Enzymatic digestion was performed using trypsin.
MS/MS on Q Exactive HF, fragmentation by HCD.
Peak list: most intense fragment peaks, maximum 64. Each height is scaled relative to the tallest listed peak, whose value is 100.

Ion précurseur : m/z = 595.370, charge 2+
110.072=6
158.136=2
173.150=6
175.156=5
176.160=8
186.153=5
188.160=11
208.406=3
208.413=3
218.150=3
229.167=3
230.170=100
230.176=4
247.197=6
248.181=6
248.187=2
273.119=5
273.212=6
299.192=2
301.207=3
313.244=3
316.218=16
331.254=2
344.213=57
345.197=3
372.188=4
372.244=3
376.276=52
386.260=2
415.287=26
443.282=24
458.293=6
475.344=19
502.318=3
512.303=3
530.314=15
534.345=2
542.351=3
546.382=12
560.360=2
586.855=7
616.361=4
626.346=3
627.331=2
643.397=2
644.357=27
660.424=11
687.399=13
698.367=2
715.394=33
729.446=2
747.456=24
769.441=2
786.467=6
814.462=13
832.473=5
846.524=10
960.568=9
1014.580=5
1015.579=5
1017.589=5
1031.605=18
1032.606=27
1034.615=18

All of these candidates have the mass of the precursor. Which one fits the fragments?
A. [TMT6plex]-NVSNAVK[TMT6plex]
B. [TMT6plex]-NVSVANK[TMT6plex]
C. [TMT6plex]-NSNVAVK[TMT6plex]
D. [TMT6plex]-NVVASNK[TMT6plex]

A, that is, [TMT6plex]-NVSNAVK[TMT6plex]. Matched fragment ions of the b and y series: 12 for A, 8 for B, 8 for C and 7 for D.

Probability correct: 99%
Interpreted peaks: 230.170 intact tag, 273.119 SNA internal, 316.218 a1, 344.213 b1, 372.188 VSNA internal, 376.276 y1, 415.287 a2, 443.282 b2, 475.344 y2, 502.318 a3, 512.303 b3-H2O, 530.314 b3, 546.382 y3, 586.855 precursor-NH3(2+), 616.361 a4, 626.346 b4-H2O, 627.331 b4-NH3, 643.397 y4-NH3, 644.357 b4, 660.424 y4, 687.399 a5, 698.367 b5-NH3, 715.394 b5, 729.446 y5-H2O, 747.456 y5, 786.467 a6, 814.462 b6, 846.524 y6